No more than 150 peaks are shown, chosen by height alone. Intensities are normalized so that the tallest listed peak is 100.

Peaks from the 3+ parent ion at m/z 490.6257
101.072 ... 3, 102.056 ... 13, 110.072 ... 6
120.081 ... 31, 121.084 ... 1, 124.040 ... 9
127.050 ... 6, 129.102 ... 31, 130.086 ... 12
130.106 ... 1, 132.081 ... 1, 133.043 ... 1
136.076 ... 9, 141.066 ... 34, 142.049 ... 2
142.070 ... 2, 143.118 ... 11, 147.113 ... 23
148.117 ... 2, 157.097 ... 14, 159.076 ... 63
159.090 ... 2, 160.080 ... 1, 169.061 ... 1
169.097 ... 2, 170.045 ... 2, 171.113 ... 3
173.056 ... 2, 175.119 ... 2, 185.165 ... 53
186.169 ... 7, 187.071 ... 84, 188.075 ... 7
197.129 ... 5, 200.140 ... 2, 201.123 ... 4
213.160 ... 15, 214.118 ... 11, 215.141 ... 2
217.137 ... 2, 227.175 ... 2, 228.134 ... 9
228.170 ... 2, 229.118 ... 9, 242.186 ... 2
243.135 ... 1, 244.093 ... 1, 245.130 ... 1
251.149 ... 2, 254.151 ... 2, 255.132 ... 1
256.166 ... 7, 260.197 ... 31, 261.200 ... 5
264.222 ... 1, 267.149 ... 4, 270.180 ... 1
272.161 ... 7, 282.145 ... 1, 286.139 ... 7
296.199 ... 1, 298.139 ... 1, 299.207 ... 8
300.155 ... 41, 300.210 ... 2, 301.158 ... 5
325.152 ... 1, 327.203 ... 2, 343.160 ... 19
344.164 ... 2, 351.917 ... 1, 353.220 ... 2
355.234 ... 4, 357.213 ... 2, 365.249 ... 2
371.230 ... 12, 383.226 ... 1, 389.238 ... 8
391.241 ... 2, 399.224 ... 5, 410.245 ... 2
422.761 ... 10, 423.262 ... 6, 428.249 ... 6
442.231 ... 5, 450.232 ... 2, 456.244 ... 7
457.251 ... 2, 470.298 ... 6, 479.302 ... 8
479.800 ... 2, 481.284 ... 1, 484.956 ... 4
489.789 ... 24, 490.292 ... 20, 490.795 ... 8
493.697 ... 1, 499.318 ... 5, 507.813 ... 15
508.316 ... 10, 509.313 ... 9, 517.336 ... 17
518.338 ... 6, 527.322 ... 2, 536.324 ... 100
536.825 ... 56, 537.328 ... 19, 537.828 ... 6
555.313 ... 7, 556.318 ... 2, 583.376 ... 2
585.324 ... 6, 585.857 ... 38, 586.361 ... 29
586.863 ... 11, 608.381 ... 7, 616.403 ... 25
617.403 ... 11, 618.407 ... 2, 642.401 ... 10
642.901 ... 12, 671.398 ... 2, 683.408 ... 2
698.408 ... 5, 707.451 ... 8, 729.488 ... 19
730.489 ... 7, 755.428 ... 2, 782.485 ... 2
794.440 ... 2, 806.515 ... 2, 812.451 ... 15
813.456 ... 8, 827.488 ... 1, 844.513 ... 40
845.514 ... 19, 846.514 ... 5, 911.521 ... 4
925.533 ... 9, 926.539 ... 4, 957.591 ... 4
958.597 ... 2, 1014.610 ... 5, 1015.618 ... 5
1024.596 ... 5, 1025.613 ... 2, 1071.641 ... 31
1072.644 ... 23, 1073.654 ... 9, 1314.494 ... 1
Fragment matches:
  536.324 y(10)(2+)
  187.071 b(2)
  159.076 a(2)
  536.825 y(10)(2+) M+1
  185.165 int LV-CO
  300.155 b(3)
  844.513 y(7)
  585.857 y(11)(2+)
  129.102 y(1)-H2O
  1071.641 y(10)
  260.197 y(2)
  586.361 y(11)(2+) M+1
  616.403 y(5)
  1072.644 y(10) M+1
  147.113 y(1)
  845.514 y(7) M+1
  729.488 y(6)
  343.160 int GGLD
  537.328 y(10)(2+) M+2
  517.336 y(4)
  507.813 y(9)(2+)
  213.160 int LV
  157.097 int VG
  102.056 imm(E)
  371.230 y(3)-H2O
  130.086 y(1)-NH3
  642.901 y(12)(2+) M+1
  586.863 y(11)(2+) M+2
  214.118 int VGG
  143.118 int GL-CO
  617.403 y(5) M+1
  422.761 y(7)(2+)
  642.401 y(12)(2+)
  508.316 y(9)(2+) M+1
  228.134 int GGL
  1073.654 y(10) M+2
  229.118 int LD
  479.302 y(8)(2+)
  389.238 y(3)
  730.489 y(6) M+1
  456.244 b(5)
  272.161 a(3)
  188.075 b(2) M+1
  286.139 int GLD
  186.169 int LV-CO M+1
  428.249 a(5)
  518.338 y(4) M+1
  537.828 y(10)(2+) M+3
  423.262 y(7)(2+) M+1
  470.298 y(8)-H2O(2+)
  399.224 b(4)
  846.514 y(7) M+2
  1015.618 y(9) M+1
  1014.610 y(9)
  698.408 y(13)-NH3(2+)
  261.200 y(2) M+1
  301.158 b(3) M+1
  957.591 y(8)
  201.123 int LD-CO
  171.113 int GL
  242.186 y(2)-H2O
  344.164 int GGLD M+1
  148.117 y(1) M+1
  479.800 y(8)(2+) M+1
  527.322 y(10)-H2O(2+)
  327.203 int LVGG
  357.213 int VKE
  958.597 y(8) M+1
  228.170 int VK
  365.249 y(6)(2+)
  457.251 b(5) M+1
  215.141 int EL-CO
  618.407 y(5) M+2
  243.135 int EL
  169.061 b(2)-H2O
  270.180 int LVG
  282.145 b(3)-H2O
  130.106 y(1)-H2O M+1
  827.488 y(7)-NH3
  160.080 a(2) M+1
Putative IDs:
1. GELVGGLDIVKELK 0.99
Chemical formula: C66H116N16O21
Calculated mass: 1468.8501 Da
Precursor mass error: +3.5 ppm
Explained intensity: 77%
Cleavages seen: 12 of 13
Stretches of unproven order: G1-E2

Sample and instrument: Organism of origin: Homo sapiens. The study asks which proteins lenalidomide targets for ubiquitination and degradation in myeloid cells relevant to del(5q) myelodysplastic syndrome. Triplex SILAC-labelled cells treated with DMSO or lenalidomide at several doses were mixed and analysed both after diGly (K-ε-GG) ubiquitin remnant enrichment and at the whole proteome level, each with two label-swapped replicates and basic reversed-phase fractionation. Conditions of this sample: extract: whole proteome; method: triplex SILAC (light/medium/heavy), basic reversed-phase fractionation, Q Exactive; silac mix: light DMSO, medium lenalidomide 1 uM, heavy lenalidomide 10 uM; fraction: 09. Proteolytic enzyme: trypsin. The spectra were recorded with HCD fragmentation.